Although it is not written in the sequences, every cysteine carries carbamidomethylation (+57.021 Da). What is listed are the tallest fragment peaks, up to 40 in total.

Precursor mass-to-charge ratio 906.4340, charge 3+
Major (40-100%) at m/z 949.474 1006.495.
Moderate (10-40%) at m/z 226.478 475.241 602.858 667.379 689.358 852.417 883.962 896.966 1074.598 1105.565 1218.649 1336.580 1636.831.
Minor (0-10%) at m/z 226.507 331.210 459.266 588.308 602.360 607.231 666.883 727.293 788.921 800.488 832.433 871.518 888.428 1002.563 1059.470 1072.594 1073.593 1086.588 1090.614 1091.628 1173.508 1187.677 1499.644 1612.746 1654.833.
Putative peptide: AKVTGDEWGDNYYLVGPYTEQGVR
Reliability: high, 99%
Modifications: none | Formula: C122H177N31O40 | Calculated mass: 2716.2769 Da | Explained intensity: 53% | Bond coverage: 12 of 23 | Taxon: Mus musculus | Observed mass: 2716.280 Da
Ion assignments:
y3	331.21
y4	459.27
y8 2+	475.24
y5	588.31
y6	689.36
y7	852.42
y8	949.47
y9	1006.50
b10	1059.47
y10	1105.57
b11	1173.51
y11	1218.65
b12	1336.58
b13	1499.64

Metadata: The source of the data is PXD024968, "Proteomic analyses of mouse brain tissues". Sample: Mus musculus. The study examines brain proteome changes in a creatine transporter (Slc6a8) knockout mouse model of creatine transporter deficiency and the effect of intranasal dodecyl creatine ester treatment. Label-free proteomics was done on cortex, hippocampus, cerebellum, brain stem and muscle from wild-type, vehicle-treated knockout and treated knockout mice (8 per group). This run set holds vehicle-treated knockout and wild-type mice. The protein sample was treated with trypsin for digestion. Spectra were acquired by HCD fragmentation; the instrument was Q Exactive HF.